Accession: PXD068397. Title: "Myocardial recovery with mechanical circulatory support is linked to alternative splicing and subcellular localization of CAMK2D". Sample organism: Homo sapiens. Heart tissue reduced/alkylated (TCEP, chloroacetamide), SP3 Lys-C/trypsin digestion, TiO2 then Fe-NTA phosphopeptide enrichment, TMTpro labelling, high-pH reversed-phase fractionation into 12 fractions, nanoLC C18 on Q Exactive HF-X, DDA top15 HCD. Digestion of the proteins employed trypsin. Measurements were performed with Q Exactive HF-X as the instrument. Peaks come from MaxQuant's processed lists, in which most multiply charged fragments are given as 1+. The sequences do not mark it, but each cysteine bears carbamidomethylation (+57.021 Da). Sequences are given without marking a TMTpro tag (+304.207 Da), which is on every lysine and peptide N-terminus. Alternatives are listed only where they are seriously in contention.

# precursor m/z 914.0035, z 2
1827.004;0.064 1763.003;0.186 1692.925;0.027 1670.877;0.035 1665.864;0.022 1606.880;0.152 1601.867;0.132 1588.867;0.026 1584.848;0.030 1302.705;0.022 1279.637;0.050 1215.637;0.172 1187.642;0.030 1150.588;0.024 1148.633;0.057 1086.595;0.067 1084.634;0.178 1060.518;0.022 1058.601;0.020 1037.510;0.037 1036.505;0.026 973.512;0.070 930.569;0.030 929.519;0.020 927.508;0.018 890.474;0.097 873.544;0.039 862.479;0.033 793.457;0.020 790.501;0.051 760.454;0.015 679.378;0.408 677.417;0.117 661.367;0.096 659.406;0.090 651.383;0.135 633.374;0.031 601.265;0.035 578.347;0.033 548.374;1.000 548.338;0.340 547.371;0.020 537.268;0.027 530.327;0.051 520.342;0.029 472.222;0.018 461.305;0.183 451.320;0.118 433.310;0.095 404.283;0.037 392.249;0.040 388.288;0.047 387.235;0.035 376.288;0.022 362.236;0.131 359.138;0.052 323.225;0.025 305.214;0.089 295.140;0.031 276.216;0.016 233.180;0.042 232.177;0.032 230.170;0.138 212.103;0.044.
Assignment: GVSMPNM[+15.9949]LEPK
Estimated confidence: 0.99
Monoisotopic mass: 1825.9927 Da; Mass error: -0.2 ppm; Explained intensity: 74%; From protein: Actin-binding LIM protein 1 (ABLIM1, O14639); Residues: 704-714; Observed mass: 1825.992 Da
Fragment annotation:
548.374 → y2
679.378 → b4
548.338 → b3
461.305 → b2
1084.634 → y7-CH4SO
1215.637 → b9-CH4SO
651.383 → a4
362.236 → b1
451.320 → y1
677.417 → y3
890.474 → b6
661.367 → b4-H2O
433.310 → a2
659.406 → y3-H2O
305.214 → intact tag
973.512 → b7-CH4SO
1086.595 → b8-CH4SO
1827.004 → precursor
1148.633 → y7
359.138 → PNM[+15.9949] internal
530.327 → b3-H2O
790.501 → y4
1279.637 → b9
212.103 → PN internal
873.544 → y5-CH4SO
1037.510 → b7
601.265 → PNM[+15.9949]LE internal
862.479 → a6
520.342 → a3
1150.588 → b8
1302.705 → y9-CH4SO
472.222 → PNM[+15.9949]L internal